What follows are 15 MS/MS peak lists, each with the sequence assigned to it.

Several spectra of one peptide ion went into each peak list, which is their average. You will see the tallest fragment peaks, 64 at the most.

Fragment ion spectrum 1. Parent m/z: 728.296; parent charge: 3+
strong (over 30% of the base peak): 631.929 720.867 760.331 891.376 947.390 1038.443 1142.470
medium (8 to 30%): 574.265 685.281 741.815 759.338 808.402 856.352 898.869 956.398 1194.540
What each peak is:
- 574.265: y4
- 760.331: y6
- 891.376: y7
- 1038.443: y8
- 1194.540: y10
- 741.815: y13^2+
- 898.869: y16^2+
- 631.929: y17^3+
- 685.281: y18^3+
- 947.390: b17^2+
Peptide call: EC[Carbamidomethyl]PNAEC[Carbamidomethyl]GAGVFMAN[Deamidated]HFDR [90%]
PTMs: carbamidomethylation on C2, carbamidomethylation on C7 and deamidation on N15

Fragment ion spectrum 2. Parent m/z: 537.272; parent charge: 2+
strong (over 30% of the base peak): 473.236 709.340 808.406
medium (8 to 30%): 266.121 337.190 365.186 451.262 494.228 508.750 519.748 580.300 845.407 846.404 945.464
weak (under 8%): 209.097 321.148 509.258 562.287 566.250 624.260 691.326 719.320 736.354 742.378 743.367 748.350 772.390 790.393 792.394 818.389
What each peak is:
- 451.262: y3
- 580.300: y4
- 709.340: y5
- 808.406: y6
- 945.464: y7
- 473.236: y7^2+
- 508.750: y8^2+
- 266.121: b3
- 365.186: b4
- 494.228: b5
- 736.354: b7
- 321.148: y2-NH3
- 562.287: y4-H2O
- 691.326: y5-H2O
- 790.393: y6-H2O
- 337.190: a4
- 209.097: internal AH
- 509.258: y8^2+ 13C
Peptide call: GAHVEELYR [99%]
PTMs: none

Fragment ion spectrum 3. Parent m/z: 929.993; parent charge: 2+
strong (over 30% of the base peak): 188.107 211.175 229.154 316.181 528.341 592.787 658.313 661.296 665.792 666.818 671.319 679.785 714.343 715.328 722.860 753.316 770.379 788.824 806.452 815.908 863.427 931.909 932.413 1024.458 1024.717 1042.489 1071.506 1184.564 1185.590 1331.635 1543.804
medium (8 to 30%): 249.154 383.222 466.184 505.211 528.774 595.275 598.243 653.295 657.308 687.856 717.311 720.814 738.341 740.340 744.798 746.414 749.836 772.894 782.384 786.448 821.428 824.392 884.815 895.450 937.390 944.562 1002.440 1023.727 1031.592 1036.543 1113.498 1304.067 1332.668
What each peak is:
- 229.154: y2
- 316.181: y3
- 528.341: y5
- 746.414: y7
- 671.319: b6
- 770.379: b7
- 1042.489: b10
- 1113.498: b11
- 1184.564: b12
- 1331.635: b13
- 1543.804: b15
- 653.295: b6-H2O
- 1024.458: b10-H2O
Peptide call: ELLADEVGNTAAFLVSPL [90%]
PTMs: none

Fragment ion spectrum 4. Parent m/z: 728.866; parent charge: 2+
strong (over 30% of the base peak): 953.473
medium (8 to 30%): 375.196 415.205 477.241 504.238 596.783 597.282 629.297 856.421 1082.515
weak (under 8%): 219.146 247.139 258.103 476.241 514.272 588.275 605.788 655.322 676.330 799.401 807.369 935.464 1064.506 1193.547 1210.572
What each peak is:
- 415.205: y3
- 514.272: y4
- 629.297: y5
- 799.401: y7
- 856.421: y8
- 953.473: y9
- 477.241: y9^2+
- 1082.515: y10
- 1210.572: y11
- 605.788: y11^2+
- 655.322: y12^2+
- 247.139: b2
- 375.196: b3
- 504.238: b4
- 935.464: y9-H2O
- 1064.506: y10-H2O
- 1193.547: y11-NH3
- 596.783: y11-H2O^2+
- 219.146: a2
- 476.241: a4
- 258.103: internal QE
- 597.282: y11-H2O^2+ 13C
Peptide call: FVQEPGAVDVHMK [99%]
PTMs: none
Organism: Zea mays

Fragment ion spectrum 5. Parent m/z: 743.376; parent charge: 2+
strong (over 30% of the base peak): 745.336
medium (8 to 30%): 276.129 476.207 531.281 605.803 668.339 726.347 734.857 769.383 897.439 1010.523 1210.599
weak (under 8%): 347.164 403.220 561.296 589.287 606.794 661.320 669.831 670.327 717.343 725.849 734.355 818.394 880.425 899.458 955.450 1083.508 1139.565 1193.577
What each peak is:
- 403.220: y4
- 531.281: y5
- 668.339: y6
- 769.383: y7
- 897.439: y8
- 1010.523: y9
- 1139.565: y10
- 1210.599: y11
- 605.803: y11^2+
- 669.831: y12^2+
- 276.129: b2
- 347.164: b3
- 476.207: b4
- 589.287: b5
- 717.343: b6
- 818.394: b7
- 955.450: b8
- 1083.508: b9
- 561.296: a5
- 734.355: precursor-H2O^2+
- 734.857: precursor-NH3^2+
- 670.327: y12^2+ 13C
Peptide call: FQAELQTHQGAQK [99%]
PTMs: none

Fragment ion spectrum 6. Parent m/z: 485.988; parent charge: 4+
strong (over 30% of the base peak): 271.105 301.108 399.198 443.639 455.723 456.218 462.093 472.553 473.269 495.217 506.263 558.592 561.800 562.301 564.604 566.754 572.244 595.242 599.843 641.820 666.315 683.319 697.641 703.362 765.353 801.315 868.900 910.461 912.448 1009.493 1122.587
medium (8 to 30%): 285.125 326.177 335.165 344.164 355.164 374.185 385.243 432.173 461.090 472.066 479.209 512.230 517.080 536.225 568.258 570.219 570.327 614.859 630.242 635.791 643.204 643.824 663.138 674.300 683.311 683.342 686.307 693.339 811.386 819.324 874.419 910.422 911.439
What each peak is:
- 399.198: y3
- 683.319: y5
- 811.386: y6
- 910.461: y7
- 455.723: y7^2+
- 1009.493: y8
- 1122.587: y9
- 561.800: y9^2+
- 641.820: y10^2+
- 819.324: b8
- 666.315: y5-NH3
- 683.342: y11-H2O^2+
- 801.315: b8-H2O
- 301.108: internal ADN
Peptide call: GSADNITC[Carbamidomethyl]IVVQFHHDK [90%]
PTMs: carbamidomethylation on C8

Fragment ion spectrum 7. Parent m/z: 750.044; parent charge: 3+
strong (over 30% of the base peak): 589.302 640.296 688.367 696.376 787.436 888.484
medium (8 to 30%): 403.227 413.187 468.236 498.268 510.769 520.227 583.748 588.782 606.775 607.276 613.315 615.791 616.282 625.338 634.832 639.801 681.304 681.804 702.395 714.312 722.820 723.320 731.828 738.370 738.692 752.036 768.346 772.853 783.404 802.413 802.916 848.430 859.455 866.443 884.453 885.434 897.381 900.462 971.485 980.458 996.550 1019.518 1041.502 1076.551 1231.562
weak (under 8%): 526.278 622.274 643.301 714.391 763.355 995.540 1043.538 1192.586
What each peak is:
- 403.227: y3
- 589.302: y4
- 688.367: y5
- 787.436: y6
- 888.484: y7
- 1019.518: y8
- 1076.551: y9
- 413.187: b3
- 526.278: b4
- 625.338: b5
- 696.376: b6
- 783.404: b7
- 884.453: b8
- 971.485: b9
- 768.346: y14-NH3^2+
- 866.443: b8-H2O
- 1041.502: b10-NH3
- 606.775: b12-NH3^2+
- 722.820: b14-NH3^2+
- 607.276: b12-NH3^2+ 13C
- 723.320: b14-NH3^2+ 13C
Peptide call: FQHIVASTSSNGMTVVWDLR [99%]
PTMs: none

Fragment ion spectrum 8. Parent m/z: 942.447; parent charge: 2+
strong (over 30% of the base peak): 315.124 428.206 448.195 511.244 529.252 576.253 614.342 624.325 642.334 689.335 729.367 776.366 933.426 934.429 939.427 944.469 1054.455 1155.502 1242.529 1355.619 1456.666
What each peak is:
- 448.195: y4
- 576.253: y5
- 689.335: y6
- 776.366: y7
- 939.427: y8
- 1054.455: y9
- 1155.502: y10
- 1242.529: y11
- 1355.619: y12
- 1456.666: y13
- 315.124: b3
- 428.206: b4
- 529.252: b5
- 642.334: b6
- 729.367: b7
- 511.244: b5-H2O
- 624.325: b6-H2O
- 614.342: a6
- 933.426: precursor-H2O^2+
Peptide call: GQEITISTDYSIQGDEK [99%]
PTMs: none

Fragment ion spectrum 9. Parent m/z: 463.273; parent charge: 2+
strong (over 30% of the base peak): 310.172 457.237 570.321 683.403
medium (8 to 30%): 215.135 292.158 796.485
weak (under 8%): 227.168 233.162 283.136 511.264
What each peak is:
- 310.172: y2
- 457.237: y3
- 570.321: y4
- 683.403: y5
- 796.485: y6
- 292.158: y2-H2O
- 215.135: a2
- 227.168: internal LL
Peptide call: ELLLFYK [99%]
PTMs: none

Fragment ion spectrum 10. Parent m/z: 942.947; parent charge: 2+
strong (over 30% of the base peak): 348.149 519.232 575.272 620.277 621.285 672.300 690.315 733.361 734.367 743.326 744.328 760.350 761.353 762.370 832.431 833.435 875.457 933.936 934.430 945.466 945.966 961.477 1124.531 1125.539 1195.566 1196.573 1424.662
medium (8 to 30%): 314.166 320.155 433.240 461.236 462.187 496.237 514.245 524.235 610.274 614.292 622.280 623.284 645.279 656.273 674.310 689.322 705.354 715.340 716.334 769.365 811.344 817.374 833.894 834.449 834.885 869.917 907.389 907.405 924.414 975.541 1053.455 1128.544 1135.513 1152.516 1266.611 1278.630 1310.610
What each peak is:
- 519.232: y4
- 620.277: y5
- 733.361: y6
- 832.431: y7
- 961.477: y8
- 1124.531: y9
- 1195.566: y10
- 1310.610: y11
- 1424.662: y12
- 769.365: y13^2+
- 833.894: y14^2+
- 348.149: b3
- 461.236: b4
- 575.272: b5
- 690.315: b6
- 761.353: b7
- 924.414: b8
- 1053.455: b9
- 1152.516: b10
- 715.340: y6-H2O
- 716.334: y6-NH3
- 760.350: y13-H2O^2+
- 672.300: b6-H2O
- 743.326: b7-H2O
- 744.328: b7-NH3
- 907.389: b8-NH3
- 1135.513: b10-NH3
- 320.155: a3
- 433.240: a4
- 933.936: precursor-H2O^2+
- 934.430: precursor-NH3^2+
- 314.166: internal AEI
- 1196.573: y10 13C
Peptide call: FAEINN[Deamidated]AYEVLTDQEK [95%]
PTMs: deamidation on N6

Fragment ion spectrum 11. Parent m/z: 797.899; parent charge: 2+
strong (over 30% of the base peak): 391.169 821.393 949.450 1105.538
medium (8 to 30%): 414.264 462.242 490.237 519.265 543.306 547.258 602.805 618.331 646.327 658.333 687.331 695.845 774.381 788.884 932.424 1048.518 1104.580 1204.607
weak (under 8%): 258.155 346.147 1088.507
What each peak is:
- 414.264: y4
- 543.306: y5
- 658.333: y6
- 821.393: y7
- 949.450: y8
- 1048.518: y9
- 1105.538: y10
- 1204.607: y11
- 602.805: y11^2+
- 695.845: y12^2+
- 391.169: b3
- 490.237: b4
- 547.258: b5
- 646.327: b6
- 774.381: b7
- 932.424: y8-NH3
- 1088.507: y10-NH3
- 687.331: y12-NH3^2+
- 462.242: a4
- 519.265: a5
- 618.331: a6
- 788.884: precursor-H2O^2+
Peptide call: GFWVGVQYDEPLGK [99%]
PTMs: none

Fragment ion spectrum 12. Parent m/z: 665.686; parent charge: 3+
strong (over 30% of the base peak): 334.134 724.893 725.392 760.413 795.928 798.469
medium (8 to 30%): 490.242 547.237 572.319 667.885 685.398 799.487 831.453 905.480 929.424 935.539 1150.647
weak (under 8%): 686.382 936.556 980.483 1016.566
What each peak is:
- 572.319: y4
- 685.398: y5
- 798.469: y6
- 935.539: y7
- 724.893: y12^2+
- 760.413: y13^2+
- 795.928: y14^2+
- 831.453: y15^2+
- 334.134: b3
- 547.237: b6
- 725.392: y12^2+ 13C
- 936.556: y7 13C
Peptide call: GEFAAAN[Deamidated]AIVDHLIFHLR [90%]
PTMs: deamidation on N7

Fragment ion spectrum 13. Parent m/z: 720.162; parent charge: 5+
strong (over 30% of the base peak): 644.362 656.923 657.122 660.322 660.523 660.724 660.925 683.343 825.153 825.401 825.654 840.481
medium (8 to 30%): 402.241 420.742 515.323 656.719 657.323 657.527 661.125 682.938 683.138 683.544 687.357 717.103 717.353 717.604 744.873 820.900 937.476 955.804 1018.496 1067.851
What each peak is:
- 402.241: y3
- 515.323: y4
- 644.362: y5
- 840.481: y7
- 420.742: y7^2+
- 687.357: y12^2+
- 744.873: y13^2+
- 955.804: y26^3+
- 1018.496: y28^3+
- 660.322: y30^5+
- 682.938: y31^5+
- 660.523: y30^5+ 13C
- 660.724: y30^5+ 13C2
- 660.925: y30^5+ 13C3
- 683.138: y31^5+ 13C
- 683.343: y31^5+ 13C2
- 683.544: y31^5+ 13C3
Peptide call: GELPFSTPC[Carbamidomethyl]VVGHEITGEVVDHGTHTPVEIINR [90%]
PTMs: carbamidomethylation on C9

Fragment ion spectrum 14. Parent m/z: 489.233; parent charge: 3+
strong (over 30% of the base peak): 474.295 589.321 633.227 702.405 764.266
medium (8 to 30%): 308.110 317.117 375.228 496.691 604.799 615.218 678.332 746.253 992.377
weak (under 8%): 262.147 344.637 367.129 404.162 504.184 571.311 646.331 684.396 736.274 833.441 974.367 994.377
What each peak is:
- 262.147: y2
- 375.228: y3
- 474.295: y4
- 589.321: y5
- 702.405: y6
- 833.441: y7
- 404.162: b3
- 633.227: b5
- 317.117: b5^2+
- 764.266: b6
- 992.377: b8
- 496.691: b8^2+
- 571.311: y5-H2O
- 684.396: y6-H2O
- 615.218: b5-H2O
- 308.110: b5-H2O^2+
- 746.253: b6-H2O
- 974.367: b8-H2O
- 736.274: a6
- 367.129: internal HND
- 504.184: internal HHND
Peptide call: EHHNDMLDVLSR [99%]
PTMs: none

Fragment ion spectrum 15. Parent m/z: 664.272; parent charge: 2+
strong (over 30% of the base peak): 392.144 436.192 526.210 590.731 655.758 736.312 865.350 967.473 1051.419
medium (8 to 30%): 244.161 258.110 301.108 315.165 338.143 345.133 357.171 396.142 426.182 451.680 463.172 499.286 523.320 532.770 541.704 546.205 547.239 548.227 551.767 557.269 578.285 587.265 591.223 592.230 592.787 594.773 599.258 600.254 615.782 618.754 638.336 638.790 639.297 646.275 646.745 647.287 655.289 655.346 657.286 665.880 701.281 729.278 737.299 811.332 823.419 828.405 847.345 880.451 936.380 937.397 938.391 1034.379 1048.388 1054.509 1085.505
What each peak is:
- 436.192: y3
- 599.258: y4
- 736.312: y5
- 865.350: y6
- 936.380: y7
- 1051.419: y8
- 526.210: y8^2+
- 590.731: y9^2+
- 392.144: b3
- 463.172: b4
- 592.230: b5
- 729.278: b6
- 847.345: y6-H2O
- 1034.379: b8-H2O
- 701.281: a6
- 655.758: precursor-NH3^2+
- 338.143: internal AEH
- 591.223: y9^2+ 13C
- 600.254: y4 13C
- 937.397: y7 13C
Peptide call: FEDAEHYC[Carbamidomethyl]TR [99%]
PTMs: carbamidomethylation on C8

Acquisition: Source species: Zea mays. Precursor fragmentation: CID.